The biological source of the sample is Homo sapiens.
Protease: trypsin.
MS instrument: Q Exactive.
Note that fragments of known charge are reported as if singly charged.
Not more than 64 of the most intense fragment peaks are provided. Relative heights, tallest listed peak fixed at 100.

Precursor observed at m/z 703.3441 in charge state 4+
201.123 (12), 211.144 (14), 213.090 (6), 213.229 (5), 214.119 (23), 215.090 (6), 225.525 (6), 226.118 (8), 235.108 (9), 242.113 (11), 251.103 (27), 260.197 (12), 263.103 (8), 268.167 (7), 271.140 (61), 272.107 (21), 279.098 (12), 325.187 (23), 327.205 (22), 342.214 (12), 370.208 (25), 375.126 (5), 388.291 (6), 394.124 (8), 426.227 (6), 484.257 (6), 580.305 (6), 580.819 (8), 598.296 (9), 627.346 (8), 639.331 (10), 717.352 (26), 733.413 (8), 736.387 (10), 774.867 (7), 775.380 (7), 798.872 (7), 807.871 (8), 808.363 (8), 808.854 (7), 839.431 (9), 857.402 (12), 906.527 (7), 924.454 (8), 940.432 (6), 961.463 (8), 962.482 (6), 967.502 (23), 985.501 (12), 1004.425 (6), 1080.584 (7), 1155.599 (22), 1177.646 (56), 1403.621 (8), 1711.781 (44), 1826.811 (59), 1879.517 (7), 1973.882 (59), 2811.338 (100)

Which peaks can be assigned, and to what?
260.197 (y2+) | 388.291 (y3+) | 733.413 (y6+) | 985.501 (y8+) | 1155.599 (y10+) | 717.352 (y12++) | 774.867 (y13++) | 1711.781 (y14+) | 1826.811 (y15+) | 1973.882 (y16+) | 271.140 (b3+) | 370.208 (b4+) | 627.346 (b7+) | 967.502 (y8-H2O+) | 1080.584 (y9-H2O+) | 342.214 (a4+) | 242.113 (int(SGP)) | 268.167 (int(GPI)) | 327.205 (int(NVI)) | 394.124 (int(DYD))

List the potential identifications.
GVNVISGPIFDYDYDGLHDTEDKIK
P(correct): 0.99

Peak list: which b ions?
b3, b4 and b7.

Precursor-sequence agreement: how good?
m/z calculated: 703.3434. Resulting error: +0.9 ppm.